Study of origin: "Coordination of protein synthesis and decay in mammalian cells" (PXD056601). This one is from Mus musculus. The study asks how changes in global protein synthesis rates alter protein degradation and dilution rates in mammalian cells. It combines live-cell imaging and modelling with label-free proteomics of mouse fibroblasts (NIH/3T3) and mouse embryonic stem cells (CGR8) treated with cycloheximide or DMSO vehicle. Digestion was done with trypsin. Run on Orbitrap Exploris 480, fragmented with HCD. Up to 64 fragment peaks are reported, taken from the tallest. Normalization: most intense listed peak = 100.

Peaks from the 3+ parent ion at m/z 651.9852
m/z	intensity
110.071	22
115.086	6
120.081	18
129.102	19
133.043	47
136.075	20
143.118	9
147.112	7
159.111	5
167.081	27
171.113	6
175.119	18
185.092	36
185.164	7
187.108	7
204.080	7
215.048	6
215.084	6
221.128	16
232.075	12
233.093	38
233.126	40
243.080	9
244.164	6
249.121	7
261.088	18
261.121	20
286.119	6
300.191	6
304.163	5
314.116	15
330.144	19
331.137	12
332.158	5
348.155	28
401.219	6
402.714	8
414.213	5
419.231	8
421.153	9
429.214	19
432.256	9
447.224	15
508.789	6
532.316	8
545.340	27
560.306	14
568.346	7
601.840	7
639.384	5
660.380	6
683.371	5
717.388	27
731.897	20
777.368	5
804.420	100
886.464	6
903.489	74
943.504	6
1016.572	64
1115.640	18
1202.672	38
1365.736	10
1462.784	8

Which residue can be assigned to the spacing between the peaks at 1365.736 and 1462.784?
The gap equals 97.048 and corresponds to proline (P), which has a residue mass of 97.053.

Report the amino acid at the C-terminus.
Arginine [R].

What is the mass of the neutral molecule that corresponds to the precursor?
Take the m/z, subtract 1.00728, multiply what remains by 3, and you get 1952.934 Da.

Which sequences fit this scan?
{"EMAC(cam)PYSVLVSGDIKER": "99%"}

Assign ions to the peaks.
804.420 y7
903.489 y8
1016.572 y9
133.043 imm C(cam)
233.126 internal PY-CO
1202.672 y11
233.093 a2
348.155 internal PYS
545.340 y4
717.388 y6
136.075 imm Y
731.897 y13++
261.121 internal PY
330.144 internal PYS-H2O
261.088 b2
175.119 y1
1115.640 y10
314.116 b3-H2O
447.224 internal PYSV
560.306 internal PYSVL
232.075 internal AC(cam)
1365.736 y12
432.256 y3
243.080 b2-H2O
421.153 internal C(cam)PY
402.714 y7++
1462.784 y13
204.080 internal AC(cam)-CO
601.840 y11++
187.108 internal SV
300.191 internal SVL
886.464 y8-NH3
508.789 y9++
683.371 y12++
304.163 y2
159.111 internal SV-CO

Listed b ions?
b2.

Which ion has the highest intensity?
m/z 804.420 is y7: the last 7 residues (SGDIKER), charge 1+.

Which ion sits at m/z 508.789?
The identity of the m/z 508.789 peak is y9++: the last 9 residues (LVSGDIKER), charge 2+.